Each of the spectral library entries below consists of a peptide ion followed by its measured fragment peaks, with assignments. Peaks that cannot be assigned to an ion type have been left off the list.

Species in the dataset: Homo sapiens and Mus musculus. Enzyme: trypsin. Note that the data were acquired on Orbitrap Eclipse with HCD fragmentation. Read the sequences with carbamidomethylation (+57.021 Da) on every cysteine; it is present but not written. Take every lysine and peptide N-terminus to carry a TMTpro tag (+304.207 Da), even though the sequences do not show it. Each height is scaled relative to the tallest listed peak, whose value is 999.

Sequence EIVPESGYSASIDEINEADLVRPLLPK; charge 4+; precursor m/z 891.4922
• 136.0754,229 = imm(Y)
• 159.0761,24 = internal SA
• 173.1281,42 = internal SI-CO
• 199.1074,61 = internal PE-CO
• 201.1229,24 = internal SI
• 227.1024,118 = internal PE
• 229.1180,32 = internal ID
• 244.0923,21 = internal NE
• 245.0765,41 = internal DE
• 296.1239,34 = internal PES-H2O
• 305.2141,53 = cleaved tag
• 314.1344,49 = internal PES
• 316.1499,22 = internal SID
• 358.1608,22 = internal IDE
• 371.1561,29 = internal PESG
• 406.2616,28 = a1
• 434.2569,243 = b1
• 451.3198,88 = y1
• 514.3508,32 = y6 2+
• 519.3460,54 = a2
• 547.3411,402 = b2
• 548.3727,215 = y2
• 618.4141,87 = a3
• 620.4264,67 = y8 2+
• 646.4094,999 = b3
• 661.4565,22 = y3
• 677.9398,22 = y9 2+
• 713.4590,48 = y10 2+
• 777.9800,26 = y11 2+
• 835.0016,85 = y12 2+
• 871.5934,49 = y5
• 872.5044,104 = b5
• 956.0642,60 = y14 2+
• 959.5341,44 = b6
• 998.5466,34 = b7-H2O
• 1010.6704,24 = y6-NH3
• 1013.5782,124 = y15 2+
• 1016.5573,187 = b7
• 1027.6948,28 = y6
• 1070.1188,34 = y16 2+
• 1113.6365,32 = y17 2+
• 1179.6202,33 = b8
• 1425.9153,23 = y10
Probability: 99%

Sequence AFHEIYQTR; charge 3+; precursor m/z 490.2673
• 120.0808,184 = imm(F)
• 136.0757,170 = imm(Y)
• 158.0924,93 = y1-NH3
• 175.1190,196 = y1
• 215.1391,62 = internal EI-CO
• 239.1141,34 = internal HE-CO
• 243.1341,43 = internal EI
• 249.0983,23 = internal HE-H2O
• 257.1398,26 = internal FH-CO
• 259.1403,79 = y2-NH3
• 267.1089,60 = internal HE
• 276.1668,68 = y2
• 285.1348,50 = internal FH
• 292.1294,101 = internal YQ
• 305.2147,111 = cleaved tag
• 330.6933,205 = b3 2+
• 348.2569,154 = a1
• 362.1830,30 = internal HEI-H2O
• 376.2519,756 = b1
• 380.1933,21 = internal HEI
• 387.1991,67 = y3-NH3
• 395.2146,154 = b4 2+
• 404.2256,85 = y3
• 405.2141,21 = y6 2+
• 414.1781,31 = internal FHE
• 473.7410,40 = y7 2+
• 495.3254,239 = a2
• 523.3203,999 = b2
• 550.2623,52 = y4-NH3
• 567.2888,366 = y4
• 632.3843,29 = a3
• 660.3795,51 = b3
• 663.3464,20 = y5-NH3
• 680.3726,403 = y5
• 791.4046,80 = y6-H2O
• 792.3951,24 = y6-NH3
• 809.4147,422 = y6
• 946.4730,89 = y7
• 1093.5403,45 = y8
Probability: 99%

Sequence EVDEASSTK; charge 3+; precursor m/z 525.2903
• 159.0763,21 = internal AS
• 215.1026,38 = internal VD
• 217.0819,25 = internal DE-CO
• 245.0768,135 = internal DE
• 267.6821,37 = y2-H2O 2+
• 276.6874,32 = y2 2+
• 305.2145,134 = cleaved tag
• 311.1982,25 = y3-H2O 2+
• 406.2622,59 = a1
• 434.2572,470 = b1
• 451.3201,662 = y1
• 505.3307,54 = a2
• 515.3150,56 = b2-H2O
• 533.3256,342 = b2
• 534.3574,38 = y2-H2O
• 552.3680,294 = y2
• 621.3890,21 = y3-H2O
• 630.3418,34 = b3-H2O
• 639.3997,175 = y3
• 648.3525,999 = b3
• 708.4206,25 = y4-H2O
• 726.4316,117 = y4
• 749.3995,165 = a4
• 759.3832,21 = b4-H2O
• 777.3947,822 = b4
• 820.4367,35 = a5
• 848.4313,139 = b5
• 917.4531,60 = b6-H2O
Probability: 99%